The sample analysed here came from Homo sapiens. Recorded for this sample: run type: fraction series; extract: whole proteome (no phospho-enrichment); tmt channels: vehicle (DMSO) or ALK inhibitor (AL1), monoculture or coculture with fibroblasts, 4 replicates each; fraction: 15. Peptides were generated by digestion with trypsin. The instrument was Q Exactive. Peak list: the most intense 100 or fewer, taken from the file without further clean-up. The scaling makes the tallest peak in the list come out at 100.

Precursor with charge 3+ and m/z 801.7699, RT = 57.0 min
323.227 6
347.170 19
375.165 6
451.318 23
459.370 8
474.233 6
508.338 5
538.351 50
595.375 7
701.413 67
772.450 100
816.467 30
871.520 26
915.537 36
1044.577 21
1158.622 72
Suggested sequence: NGRLVYLVENPGGYVAYSK[TMTpro] (confidence 99%)
Calculated mass: 2402.2919 Da | Error: -1.7 ppm
Labelled peaks: 451.318 y1, 538.351 y2, 701.413 y3, 772.450 y4, 871.520 y5, 816.467 b7, 915.537 b8, 1044.577 b9, 1158.622 b10, 375.165 int PGGY, 474.233 int PGGYV